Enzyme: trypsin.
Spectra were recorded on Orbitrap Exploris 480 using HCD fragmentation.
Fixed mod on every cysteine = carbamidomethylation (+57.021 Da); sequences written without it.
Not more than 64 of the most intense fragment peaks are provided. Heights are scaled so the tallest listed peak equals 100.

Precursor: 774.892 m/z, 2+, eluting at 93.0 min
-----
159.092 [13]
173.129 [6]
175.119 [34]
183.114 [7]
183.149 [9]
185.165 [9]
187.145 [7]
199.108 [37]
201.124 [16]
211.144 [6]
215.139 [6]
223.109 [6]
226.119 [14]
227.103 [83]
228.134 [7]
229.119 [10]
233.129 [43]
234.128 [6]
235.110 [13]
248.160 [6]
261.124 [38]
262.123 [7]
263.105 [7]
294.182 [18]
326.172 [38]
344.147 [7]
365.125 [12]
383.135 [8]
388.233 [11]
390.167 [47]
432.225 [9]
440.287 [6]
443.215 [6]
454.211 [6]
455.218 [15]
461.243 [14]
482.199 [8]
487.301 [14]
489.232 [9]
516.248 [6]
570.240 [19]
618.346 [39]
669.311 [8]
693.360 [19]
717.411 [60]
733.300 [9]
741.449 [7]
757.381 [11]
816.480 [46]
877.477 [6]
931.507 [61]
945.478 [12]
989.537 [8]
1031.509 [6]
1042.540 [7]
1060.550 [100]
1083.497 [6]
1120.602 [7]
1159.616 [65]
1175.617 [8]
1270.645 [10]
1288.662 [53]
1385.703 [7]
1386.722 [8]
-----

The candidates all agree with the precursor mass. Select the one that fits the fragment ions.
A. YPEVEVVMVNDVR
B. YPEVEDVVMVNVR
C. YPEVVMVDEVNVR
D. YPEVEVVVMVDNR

B.

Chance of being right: 99%
Peaks accounted for:
* 175.119 = y1
* 199.108 = internal-PE-CO
* 201.124 = internal-EV-CO
* 227.103 = internal-PE
* 229.119 = internal-EV
* 233.129 = a2
* 261.124 = b2
* 326.172 = internal-PEV
* 344.147 = internal-VED
* 388.233 = y3
* 390.167 = b3
* 443.215 = internal-VEDV
* 455.218 = internal-PEVE
* 461.243 = a4
* 487.301 = y4
* 489.232 = b4
* 570.240 = internal-PEVED
* 618.346 = y5
* 669.311 = internal-PEVEDV
* 693.360 = y12(2+)
* 717.411 = y6
* 733.300 = b6
* 816.480 = y7
* 931.507 = y8
* 1042.540 = y9-H2O
* 1060.550 = y9
* 1159.616 = y10
* 1270.645 = y11-H2O
* 1288.662 = y11
* 1385.703 = y12